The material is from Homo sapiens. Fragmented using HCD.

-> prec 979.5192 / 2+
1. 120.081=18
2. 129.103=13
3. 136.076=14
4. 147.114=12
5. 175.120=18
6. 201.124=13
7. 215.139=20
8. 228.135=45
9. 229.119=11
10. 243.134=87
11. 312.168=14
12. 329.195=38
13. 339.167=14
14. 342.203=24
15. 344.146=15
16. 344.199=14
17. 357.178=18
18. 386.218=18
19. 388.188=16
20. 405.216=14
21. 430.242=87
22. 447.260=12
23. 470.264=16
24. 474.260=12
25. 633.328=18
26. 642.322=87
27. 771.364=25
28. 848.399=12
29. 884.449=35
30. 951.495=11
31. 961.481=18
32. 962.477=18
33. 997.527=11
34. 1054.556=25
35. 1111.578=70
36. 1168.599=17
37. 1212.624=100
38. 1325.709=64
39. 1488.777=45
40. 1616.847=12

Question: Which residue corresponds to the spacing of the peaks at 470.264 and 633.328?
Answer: The interval measures 163.064 and matches tyrosine (Y), residue mass 163.063.

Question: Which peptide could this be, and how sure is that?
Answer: LEVQYLTGGLIEPDTPGR (0.99)

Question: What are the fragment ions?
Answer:
136.076 Y immonium
175.120 y1
201.124 int EV-CO
215.139 a2
228.135 int VQ
229.119 int EV
243.134 b2
312.168 y3-NH3
329.195 y3
339.167 int EVQ-H2O
342.203 b3
357.178 int EVQ
405.216 int QYL
430.242 y4
470.264 b4
633.328 b5
642.322 y6
771.364 y7
884.449 y8
997.527 y9
1054.556 y10
1111.578 y11
1212.624 y12
1325.709 y13
1488.777 y14
1616.847 y15

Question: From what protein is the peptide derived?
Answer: Plectin (PLEC, Q15149), residues 4525 to 4542.